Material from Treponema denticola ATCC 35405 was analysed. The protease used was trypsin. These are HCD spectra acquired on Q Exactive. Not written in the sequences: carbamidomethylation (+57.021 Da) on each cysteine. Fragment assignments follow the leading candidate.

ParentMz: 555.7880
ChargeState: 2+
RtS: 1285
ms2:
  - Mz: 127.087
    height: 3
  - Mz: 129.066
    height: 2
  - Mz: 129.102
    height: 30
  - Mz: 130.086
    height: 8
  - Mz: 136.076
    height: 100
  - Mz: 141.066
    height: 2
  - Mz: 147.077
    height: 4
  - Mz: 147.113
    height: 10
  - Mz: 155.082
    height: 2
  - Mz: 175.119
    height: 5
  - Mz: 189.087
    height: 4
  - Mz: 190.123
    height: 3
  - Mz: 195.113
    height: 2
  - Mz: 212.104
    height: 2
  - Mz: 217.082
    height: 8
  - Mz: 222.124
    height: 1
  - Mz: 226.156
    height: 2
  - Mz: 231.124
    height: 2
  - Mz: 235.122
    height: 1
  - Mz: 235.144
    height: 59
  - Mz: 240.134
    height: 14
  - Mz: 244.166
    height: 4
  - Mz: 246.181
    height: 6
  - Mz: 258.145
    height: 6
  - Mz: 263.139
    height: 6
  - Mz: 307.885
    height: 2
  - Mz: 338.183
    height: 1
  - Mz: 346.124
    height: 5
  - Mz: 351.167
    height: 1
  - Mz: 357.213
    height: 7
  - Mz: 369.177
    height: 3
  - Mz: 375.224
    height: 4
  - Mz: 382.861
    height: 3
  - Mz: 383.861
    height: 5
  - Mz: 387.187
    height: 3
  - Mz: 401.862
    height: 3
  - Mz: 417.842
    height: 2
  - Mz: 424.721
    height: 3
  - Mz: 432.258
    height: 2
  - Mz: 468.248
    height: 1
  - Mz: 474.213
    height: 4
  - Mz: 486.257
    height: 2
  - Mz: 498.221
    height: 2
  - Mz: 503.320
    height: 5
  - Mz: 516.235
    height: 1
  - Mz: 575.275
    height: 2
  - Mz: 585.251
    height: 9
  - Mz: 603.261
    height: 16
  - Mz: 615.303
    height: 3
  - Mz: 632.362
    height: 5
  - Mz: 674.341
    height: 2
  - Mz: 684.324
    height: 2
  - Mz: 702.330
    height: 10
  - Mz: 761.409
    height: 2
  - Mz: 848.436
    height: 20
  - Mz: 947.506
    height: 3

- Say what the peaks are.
  129.102: y1-H2O; 130.086: y1-NH3; 136.076: imm. Y; 147.113: y1; 189.087: int. SE-CO; 217.082: int. SE; 235.144: a2; 240.134: int. EK-H2O; 246.181: y2; 258.145: int. EK; 263.139: b2; 346.124: int. SEE; 357.213: y3-H2O; 369.177: int. EEK-H2O; 375.224: y3; 387.187: int. EEK; 424.721: y7(2+); 486.257: int. EKEV; 503.320: y4; 632.362: y5; 761.409: y6; 848.436: y7; 947.506: y8

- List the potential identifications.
  YVSEEKEVK
Estimated confidence: 99%

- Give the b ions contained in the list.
  b2.

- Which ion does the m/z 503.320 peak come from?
  The ion y4 gives the peak at m/z 503.320; it corresponds to the last 4 residues (KEVK), charge 1+.

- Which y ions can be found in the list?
  y1, y2, y3, y4, y5, y6, y7 and y8.

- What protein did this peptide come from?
  Phosphohexose mutase family protein (TDE_1998, Q73L67), residues 13 to 21.